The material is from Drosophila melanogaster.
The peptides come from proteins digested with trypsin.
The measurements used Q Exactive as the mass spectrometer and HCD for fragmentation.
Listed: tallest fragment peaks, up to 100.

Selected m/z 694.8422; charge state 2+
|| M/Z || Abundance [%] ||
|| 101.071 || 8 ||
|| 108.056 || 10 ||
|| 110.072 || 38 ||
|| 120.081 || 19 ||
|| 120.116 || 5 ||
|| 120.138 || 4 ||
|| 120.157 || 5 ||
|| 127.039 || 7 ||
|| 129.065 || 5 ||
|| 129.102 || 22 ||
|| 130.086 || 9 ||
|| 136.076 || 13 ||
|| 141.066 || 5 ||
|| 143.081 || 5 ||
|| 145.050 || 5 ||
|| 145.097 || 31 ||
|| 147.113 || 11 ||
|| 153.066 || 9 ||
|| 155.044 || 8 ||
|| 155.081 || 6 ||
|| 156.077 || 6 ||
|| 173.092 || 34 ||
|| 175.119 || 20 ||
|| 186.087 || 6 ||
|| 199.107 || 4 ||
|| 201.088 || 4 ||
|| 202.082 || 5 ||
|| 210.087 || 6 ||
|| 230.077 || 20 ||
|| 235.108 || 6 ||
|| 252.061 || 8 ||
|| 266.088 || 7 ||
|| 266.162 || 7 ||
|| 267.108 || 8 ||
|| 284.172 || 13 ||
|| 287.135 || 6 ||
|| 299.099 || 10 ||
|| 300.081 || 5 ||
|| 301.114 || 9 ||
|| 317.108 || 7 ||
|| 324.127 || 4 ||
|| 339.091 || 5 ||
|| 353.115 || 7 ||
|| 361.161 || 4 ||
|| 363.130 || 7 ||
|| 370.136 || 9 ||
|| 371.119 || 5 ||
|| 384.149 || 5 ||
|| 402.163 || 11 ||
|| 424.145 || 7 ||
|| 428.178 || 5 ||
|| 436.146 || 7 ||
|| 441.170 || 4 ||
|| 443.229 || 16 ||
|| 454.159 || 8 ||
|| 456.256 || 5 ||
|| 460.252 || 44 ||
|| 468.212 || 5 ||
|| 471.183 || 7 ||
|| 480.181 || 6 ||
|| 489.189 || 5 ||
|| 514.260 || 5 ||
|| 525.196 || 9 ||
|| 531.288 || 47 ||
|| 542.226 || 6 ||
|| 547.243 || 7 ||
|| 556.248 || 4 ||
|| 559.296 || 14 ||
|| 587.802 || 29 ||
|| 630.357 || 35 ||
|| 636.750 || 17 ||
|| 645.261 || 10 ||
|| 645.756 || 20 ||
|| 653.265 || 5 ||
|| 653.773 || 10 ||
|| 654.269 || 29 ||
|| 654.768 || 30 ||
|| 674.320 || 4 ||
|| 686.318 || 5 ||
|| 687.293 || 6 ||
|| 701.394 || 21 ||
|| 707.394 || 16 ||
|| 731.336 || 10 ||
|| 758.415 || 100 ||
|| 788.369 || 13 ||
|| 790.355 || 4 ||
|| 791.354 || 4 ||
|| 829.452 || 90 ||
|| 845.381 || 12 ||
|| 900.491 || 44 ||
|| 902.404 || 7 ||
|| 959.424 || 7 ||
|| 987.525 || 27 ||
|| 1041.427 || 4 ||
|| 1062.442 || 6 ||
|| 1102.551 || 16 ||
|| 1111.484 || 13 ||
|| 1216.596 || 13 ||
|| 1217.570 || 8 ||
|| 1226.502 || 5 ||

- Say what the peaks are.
  y8 = 758.415; y9 = 829.452; y5 = 531.288; y4 = 460.252; y10 = 900.491; y6 = 630.357; b2 = 173.092; a2 = 145.097; y11 = 987.525; y7 = 701.394; internal ND = 230.077; y1 = 175.119; y4-NH3 = 443.229; y12 = 1102.551; y13 = 1216.596; b4 = 402.163; internal NDS-H2O = 299.099; internal AND = 301.114; internal AG-CO = 101.071; internal NDS = 317.108; b5-H2O = 471.183; internal AN = 186.087; b3 = 287.135; b6-H2O = 542.226; b2-H2O = 155.081; y5-NH3 = 514.260; internal AG = 129.065; internal ND-CO = 202.082; internal AA = 143.081; b5 = 489.189; b4-H2O = 384.149; internal PT = 199.107

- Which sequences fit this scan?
  TANDSAAGAVAPTSR
How sure: 0.99
Alternative assignments: -